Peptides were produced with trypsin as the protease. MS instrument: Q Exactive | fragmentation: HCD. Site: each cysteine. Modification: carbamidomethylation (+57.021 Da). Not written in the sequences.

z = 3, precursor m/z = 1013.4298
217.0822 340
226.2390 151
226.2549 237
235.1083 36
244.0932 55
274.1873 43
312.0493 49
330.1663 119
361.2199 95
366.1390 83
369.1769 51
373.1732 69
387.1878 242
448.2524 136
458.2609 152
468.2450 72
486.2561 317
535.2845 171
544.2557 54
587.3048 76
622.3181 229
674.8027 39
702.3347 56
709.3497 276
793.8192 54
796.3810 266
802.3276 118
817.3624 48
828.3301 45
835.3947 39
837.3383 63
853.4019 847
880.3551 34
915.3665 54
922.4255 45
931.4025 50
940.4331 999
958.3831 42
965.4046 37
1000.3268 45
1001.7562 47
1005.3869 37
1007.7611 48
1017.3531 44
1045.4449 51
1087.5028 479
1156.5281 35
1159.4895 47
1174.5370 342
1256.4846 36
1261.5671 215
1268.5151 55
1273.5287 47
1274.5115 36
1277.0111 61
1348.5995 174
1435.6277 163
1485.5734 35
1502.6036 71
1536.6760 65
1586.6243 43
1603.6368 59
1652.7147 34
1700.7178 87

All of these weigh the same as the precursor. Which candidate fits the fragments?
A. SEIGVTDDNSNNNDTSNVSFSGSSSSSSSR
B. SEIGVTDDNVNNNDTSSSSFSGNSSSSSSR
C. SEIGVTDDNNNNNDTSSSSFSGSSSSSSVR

C, that is, SEIGVTDDNNNNNDTSSSSFSGSSSSSSVR.

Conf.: almost certain, 99%
Ion assignments:
217.0822 b2
235.1083 SF internal
274.1873 y2
330.1663 b3
361.2199 y3
369.1769 b4-H2O
373.1732 GVTD internal
387.1878 b4
448.2524 y4
458.2609 a5
468.2450 b5-H2O
486.2561 b5
535.2845 y5
544.2557 y11++
587.3048 b6
622.3181 y6
674.8027 y14++
702.3347 b7
709.3497 y7
796.3810 y8
817.3624 b8
835.3947 y9-H2O
853.4019 y9
922.4255 y10-H2O
931.4025 b9
940.4331 y10
1007.7611 p-NH3+++
1045.4449 b10
1087.5028 y11
1156.5281 y12-H2O
1159.4895 b11
1174.5370 y12
1261.5671 y13
1273.5287 b12
1277.0111 y25++
1348.5995 y14
1435.6277 y15
1485.5734 b14-NH3
1502.6036 b14
1536.6760 y16
1586.6243 b15-NH3
1603.6368 b15